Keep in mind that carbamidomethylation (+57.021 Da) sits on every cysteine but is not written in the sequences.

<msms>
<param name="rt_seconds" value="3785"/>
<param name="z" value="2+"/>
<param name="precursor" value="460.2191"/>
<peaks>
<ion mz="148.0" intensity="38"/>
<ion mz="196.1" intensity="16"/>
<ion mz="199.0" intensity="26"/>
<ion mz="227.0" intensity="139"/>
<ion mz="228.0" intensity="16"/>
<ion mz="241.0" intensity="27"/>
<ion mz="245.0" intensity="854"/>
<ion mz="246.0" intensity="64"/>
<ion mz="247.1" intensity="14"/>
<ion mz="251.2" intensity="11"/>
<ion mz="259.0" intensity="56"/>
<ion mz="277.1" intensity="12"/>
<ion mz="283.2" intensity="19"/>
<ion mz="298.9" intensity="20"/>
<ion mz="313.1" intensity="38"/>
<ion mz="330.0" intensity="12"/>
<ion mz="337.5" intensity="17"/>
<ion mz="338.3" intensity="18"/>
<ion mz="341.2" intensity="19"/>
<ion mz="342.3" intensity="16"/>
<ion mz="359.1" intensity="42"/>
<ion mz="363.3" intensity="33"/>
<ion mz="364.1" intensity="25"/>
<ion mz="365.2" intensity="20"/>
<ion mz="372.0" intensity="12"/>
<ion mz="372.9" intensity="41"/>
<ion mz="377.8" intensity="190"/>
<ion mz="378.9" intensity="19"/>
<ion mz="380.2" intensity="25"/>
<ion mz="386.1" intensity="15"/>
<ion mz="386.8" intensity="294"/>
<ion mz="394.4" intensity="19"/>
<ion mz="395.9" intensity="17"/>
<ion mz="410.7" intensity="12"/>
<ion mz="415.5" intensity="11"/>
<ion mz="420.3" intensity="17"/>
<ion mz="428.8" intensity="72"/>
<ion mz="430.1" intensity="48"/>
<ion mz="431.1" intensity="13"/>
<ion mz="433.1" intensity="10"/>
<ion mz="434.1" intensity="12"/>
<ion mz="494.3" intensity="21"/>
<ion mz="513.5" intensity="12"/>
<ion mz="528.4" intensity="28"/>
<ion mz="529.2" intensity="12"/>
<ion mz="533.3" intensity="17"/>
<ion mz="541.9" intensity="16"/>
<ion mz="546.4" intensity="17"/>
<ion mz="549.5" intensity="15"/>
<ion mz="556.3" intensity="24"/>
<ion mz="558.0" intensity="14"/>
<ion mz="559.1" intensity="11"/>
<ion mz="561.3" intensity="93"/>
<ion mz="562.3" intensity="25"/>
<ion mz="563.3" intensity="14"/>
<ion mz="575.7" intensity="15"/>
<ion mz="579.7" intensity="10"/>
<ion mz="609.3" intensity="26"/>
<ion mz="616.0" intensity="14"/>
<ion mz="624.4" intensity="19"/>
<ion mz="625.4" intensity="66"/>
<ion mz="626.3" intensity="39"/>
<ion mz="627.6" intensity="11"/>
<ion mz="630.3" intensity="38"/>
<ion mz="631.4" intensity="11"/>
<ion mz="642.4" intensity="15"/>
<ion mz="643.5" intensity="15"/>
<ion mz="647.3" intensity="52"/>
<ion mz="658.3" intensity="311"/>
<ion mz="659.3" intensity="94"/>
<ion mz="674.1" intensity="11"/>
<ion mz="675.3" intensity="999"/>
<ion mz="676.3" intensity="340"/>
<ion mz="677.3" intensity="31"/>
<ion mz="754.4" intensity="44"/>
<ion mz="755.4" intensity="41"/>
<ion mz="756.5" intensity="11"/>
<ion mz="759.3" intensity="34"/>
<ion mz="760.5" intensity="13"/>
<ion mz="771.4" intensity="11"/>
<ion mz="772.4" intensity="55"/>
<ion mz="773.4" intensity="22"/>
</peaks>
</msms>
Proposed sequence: FYHLNPE - 0.90
Molecular formula: C44H58N10O12
Calculated monoisotopic mass: 918.4236 Da
Precursor neutral mass: 918.424 Da
Annotated peaks: y1 148.0; y2-H2O 227.0; y2 245.0; y3 359.1; y6-H2O++ or b6-H2O++ 377.8; y6++ or b6++ 386.8; b3-H2O 430.1; b3-H2O iso1 431.1; b4 561.3; b4 iso1 562.3; y5 609.3; a5 647.3; b5-NH3 658.3; b5-NH3 iso1 659.3; b5 675.3; b5 iso1 676.3

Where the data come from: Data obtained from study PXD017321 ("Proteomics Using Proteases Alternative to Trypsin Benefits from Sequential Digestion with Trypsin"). The sample originates from Schizosaccharomyces pombe OY26. Cells lysed in RIPA with protease inhibitors, short in-gel run on 4-12% Bis-Tris gel, reduction/alkylation, in-gel digestion (AspN or GluC, 16 h), C18 StageTip desalting; nanoLC C18 110 min gradient, Orbitrap Elite, top-20 CID in ion trap. Sample conditions: strain: oy26; material: whole cell lysate; extract: in-gel digest with GluC. The digesting enzyme was Glu-C. Tandem mass spectra were obtained on LTQ Orbitrap Elite by means of CID fragmentation. MS2 resolution: low (0.5 m/z tolerance).